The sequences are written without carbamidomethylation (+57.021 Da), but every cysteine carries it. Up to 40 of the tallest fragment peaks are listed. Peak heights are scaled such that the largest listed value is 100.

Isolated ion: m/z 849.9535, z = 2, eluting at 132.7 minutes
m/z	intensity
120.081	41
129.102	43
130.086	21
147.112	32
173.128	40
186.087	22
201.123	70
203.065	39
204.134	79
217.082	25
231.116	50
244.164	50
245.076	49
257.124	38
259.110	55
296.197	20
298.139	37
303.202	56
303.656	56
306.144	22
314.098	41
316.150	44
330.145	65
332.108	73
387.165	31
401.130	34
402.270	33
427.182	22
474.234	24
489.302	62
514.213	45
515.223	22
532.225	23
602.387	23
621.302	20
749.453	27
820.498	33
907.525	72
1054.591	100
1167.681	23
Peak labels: y1 +K at 147.112, y2 +G at 204.134, y3 +V at 303.202, y4 +V at 402.270, y5 +S at 489.302, y6 +L at 602.387, y7 +F at 749.453, y8 +A at 820.498, y9 +S at 907.525, y10 +F at 1054.591, y11 +I at 1167.681, b2 +LS at 201.123, b3 +D at 316.150, b5 +ES at 532.225, y1-H2O at 129.102, y1-NH3 at 130.086, b3-H2O at 298.139, b4-H2O at 427.182, b5-H2O at 514.213, a2 at 173.128, int SD at 203.065, int ES at 217.082, int DE at 245.076, int FSA at 306.144, int SDE-H2O at 314.098, int SDE at 332.108, immonium F at 120.081
Peptide candidates:
#1 LSDESIFSAFLSVVGK (prob. 0.99)
Modified residues: none; Formula: C78H123N17O25; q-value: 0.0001; From protein: Condensin complex subunit 1 (NCAPD2, Q15021); Precursor neutral mass: 1697.892 Da; Residues the ladder does not order: L1-S2, E4-S5

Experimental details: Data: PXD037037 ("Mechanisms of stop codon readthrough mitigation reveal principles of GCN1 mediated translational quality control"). The study covers Caenorhabditis elegans and Homo sapiens. The digest was prepared with trypsin. Instrument: Q Exactive HF; fragmentation: HCD.